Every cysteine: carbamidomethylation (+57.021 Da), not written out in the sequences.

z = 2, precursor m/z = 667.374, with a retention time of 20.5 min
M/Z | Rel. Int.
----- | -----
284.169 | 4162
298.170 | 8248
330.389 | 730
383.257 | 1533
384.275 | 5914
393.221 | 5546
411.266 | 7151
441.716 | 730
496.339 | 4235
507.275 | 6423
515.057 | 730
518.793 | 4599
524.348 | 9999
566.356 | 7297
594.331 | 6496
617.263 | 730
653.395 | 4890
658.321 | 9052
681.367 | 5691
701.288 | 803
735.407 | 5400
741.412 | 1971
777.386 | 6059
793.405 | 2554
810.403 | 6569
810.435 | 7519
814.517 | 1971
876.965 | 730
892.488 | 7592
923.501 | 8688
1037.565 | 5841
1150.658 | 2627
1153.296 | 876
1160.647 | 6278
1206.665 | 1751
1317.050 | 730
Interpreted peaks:
| m/z | ion |
|---|---|
| 284.169 | y2 |
| 594.331 | y5 |
| 681.367 | y6 |
| 810.403 | y7 |
| 923.501 | y8 |
| 518.793 | y9^2 |
| 411.266 | b4 |
| 524.348 | b5 |
| 653.395 | b6 |
| 566.356 | internal PLLLE |
Potential peptides:
- SPLLLESNPVHK (almost certain, 99%)
Monoisotopic mass: 1332.7402 Da | Bond coverage: 6 of 11 | Residues whose order the peaks leave open: S1-L3, N8-V10, H11-K12

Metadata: The sample material stems from Nicotiana benthamiana. Sample details: material: leaf; treatment: TurboID-EYFP-p14 (bait); extract: streptavidin enrichment of biotinylated proteins; dose: 200 µM biotin; time: 40 h post-infiltration plus 6 h biotin; method: timsTOF Pro 2, DDA. The protease used was trypsin.